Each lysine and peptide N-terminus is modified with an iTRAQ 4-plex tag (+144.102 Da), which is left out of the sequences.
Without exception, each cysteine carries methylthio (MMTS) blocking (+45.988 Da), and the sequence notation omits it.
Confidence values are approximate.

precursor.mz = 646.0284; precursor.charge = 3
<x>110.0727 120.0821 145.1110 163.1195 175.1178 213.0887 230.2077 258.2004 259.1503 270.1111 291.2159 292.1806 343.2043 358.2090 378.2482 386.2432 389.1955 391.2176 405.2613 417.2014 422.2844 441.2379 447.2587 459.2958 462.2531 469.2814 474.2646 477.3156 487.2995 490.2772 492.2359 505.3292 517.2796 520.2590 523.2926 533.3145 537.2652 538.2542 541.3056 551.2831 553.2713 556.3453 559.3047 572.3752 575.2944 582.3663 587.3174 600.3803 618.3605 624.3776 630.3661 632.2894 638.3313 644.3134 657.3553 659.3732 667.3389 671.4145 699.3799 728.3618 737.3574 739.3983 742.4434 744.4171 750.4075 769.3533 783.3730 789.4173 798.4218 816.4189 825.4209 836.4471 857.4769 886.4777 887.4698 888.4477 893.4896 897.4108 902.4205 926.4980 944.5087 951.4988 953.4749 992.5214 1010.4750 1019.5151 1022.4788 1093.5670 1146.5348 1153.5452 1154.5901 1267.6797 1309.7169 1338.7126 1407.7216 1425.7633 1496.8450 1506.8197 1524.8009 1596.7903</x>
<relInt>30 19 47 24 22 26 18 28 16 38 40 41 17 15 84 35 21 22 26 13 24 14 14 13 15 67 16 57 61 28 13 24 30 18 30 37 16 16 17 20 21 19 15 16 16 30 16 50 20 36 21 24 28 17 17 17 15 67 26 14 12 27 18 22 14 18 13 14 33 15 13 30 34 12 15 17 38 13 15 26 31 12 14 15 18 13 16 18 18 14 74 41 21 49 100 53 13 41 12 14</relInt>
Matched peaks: 120.0821: imm. F | 291.2159: y1 | 378.2482: y2 | 386.2432: b2 | 459.2958: a3 | 469.2814: b3-H2O | 477.3156: y3 | 487.2995: b3 | 582.3663: b4-H2O | 600.3803: b4 | 624.3776: y4 | 671.4145: b5 | 739.3983: y5 | 742.4434: b6 | 836.4471: y6 | 857.4769: b7 | 893.4896: y7 | 926.4980: b8-H2O | 944.5087: b8
Candidates: {"LQTLAADSVGPDFVSK": "high, 99%"}
Modified residues: only the fixed ones
Formula: C81[13C]6H142N20[15N]2O27
Bond coverage: 14 of 15
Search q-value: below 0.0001
Protein's organism: Acidithiobacillus ferrooxidans

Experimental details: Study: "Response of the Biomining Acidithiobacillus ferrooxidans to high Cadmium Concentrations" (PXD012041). The sample derives from Acidithiobacillus ferrooxidans ATCC 53993. Experimental condition: strain: ATCC 53993; material: cells; itraq mix: control (114), adapted to 100 mM CdSO4 (115), 60 min shock in 75 mM CdSO4 (116). Protease: trypsin. Data acquired on TripleTOF 5600.